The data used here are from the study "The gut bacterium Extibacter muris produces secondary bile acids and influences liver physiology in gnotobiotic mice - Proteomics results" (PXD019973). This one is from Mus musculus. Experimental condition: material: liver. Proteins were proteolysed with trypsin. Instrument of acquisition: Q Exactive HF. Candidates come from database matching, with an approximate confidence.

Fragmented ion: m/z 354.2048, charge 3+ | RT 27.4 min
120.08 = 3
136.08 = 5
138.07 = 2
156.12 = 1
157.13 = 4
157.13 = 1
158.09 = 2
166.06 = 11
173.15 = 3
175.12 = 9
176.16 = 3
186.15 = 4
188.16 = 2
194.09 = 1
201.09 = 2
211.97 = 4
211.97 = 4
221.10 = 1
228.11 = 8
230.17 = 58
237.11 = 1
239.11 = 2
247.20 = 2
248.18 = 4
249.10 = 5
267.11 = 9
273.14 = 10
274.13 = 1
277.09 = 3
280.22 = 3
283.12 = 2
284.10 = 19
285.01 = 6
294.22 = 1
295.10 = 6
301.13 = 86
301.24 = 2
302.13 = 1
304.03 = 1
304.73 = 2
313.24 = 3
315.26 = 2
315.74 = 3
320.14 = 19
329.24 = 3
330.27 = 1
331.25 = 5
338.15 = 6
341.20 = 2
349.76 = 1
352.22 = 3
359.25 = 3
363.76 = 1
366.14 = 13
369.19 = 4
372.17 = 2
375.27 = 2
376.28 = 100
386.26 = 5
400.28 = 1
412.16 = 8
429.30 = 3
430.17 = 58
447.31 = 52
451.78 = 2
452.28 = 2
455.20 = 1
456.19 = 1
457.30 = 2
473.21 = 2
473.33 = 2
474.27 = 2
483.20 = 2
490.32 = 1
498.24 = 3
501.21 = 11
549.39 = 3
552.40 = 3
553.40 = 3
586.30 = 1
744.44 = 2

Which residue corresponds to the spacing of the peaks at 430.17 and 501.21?
A gap of 71.04 fits alanine (A), residue mass 71.04.

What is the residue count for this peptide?
The peptide is 7 residues long.

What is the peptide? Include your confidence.
YHEALAK(+229.16) - 98%

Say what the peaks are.
- 376.28: y1
- 447.31: y2
- 301.13: b2
- 430.17: b3
- 501.21: b4
- 359.25: y1-NH3
- 429.30: y2-H2O
- 283.12: b2-H2O
- 412.16: b3-H2O
- 483.20: b4-H2O
- 273.14: a2
- 473.21: a4
- 201.09: int EA
- 239.11: int HE-CO
- 249.10: int HE-H2O
- 267.11: int HE
- 320.14: int HEA-H2O
- 338.15: int HEA
- 136.08: imm(Y)
- 230.17: whole tag

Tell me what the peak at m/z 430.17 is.
For m/z 430.17, the assignment is b3: the first 3 residues (YHE), charge 1+.

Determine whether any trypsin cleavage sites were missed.
The peptide contains none.

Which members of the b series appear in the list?
b2, b3 and b4.

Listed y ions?
y1 and y2.